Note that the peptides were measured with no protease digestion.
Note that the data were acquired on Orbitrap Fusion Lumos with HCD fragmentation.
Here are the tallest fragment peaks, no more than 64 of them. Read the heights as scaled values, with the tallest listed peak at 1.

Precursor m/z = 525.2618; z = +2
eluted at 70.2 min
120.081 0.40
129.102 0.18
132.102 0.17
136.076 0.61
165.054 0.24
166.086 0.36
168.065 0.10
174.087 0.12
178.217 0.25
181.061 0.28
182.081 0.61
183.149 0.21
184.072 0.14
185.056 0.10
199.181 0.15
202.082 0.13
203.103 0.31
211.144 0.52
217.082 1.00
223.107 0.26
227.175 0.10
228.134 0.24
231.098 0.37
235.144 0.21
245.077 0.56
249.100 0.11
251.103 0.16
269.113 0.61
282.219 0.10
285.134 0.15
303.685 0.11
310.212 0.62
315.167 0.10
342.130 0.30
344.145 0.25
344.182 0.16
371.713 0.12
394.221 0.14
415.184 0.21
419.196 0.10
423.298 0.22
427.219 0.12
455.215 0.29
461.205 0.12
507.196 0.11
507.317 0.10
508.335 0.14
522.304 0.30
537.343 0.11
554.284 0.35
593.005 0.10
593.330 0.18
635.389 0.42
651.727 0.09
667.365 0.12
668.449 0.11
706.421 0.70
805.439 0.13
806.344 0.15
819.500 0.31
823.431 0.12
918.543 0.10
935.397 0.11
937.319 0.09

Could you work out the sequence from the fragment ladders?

The precursor is at m/z 525.2618, its charge is 2+, and its neutral mass is 1048.509 Da.

With water plus a proton (19.018) as the starting point, the y ladder from the C-terminus reads:
y1 182.081: +163.063 = Y
y2 269.113: +87.032 = S
y? 805.439: +536.326 = a gap of unknown composition
Beyond the last y ion, up to the whole peptide (MH+): 244.08 = possibly D + E, or M(+15.99) + P (order not shown)

b ladder from the N-terminus, baseline proton = 1.007:
b2 245.077: +244.070 = possibly D + E, or M(+15.99) + P (order not shown)
b3 342.130: +97.053 = P
b4 455.215: +113.085 = L/I
b5 554.284: +99.069 = V
b6 667.365: +113.081 = L/I
Delta mass, final b ion to full peptide (MH+ minus water): 364.14 = a gap of unknown composition

Given the precursor mass, the b ion at 667.365 and the y ion at 269.113 break bonds that are 114.05 apart: N

That gives [244.070]PLVLNSY; these steps do not settle the rest. Mass does not tell L from I, so L stands for either.

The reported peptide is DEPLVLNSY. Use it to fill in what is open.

244.070: DE, 244.070 by calculation
The whole peptide comes to 1048.508 Da, against 1048.509 measured.

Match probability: 99%
Annotated peaks:
136.08 → Imm-Y
182.08 → y1
217.08 → a2
245.08 → b2
251.10 → y2-H2O
269.11 → y2
310.21 → int(PLV)
315.17 → int(LNS)
342.13 → b3
423.30 → int(PLVL)
427.22 → a4
455.22 → b4
537.34 → int(PLVLN)
554.28 → b5
667.37 → b6
805.44 → y7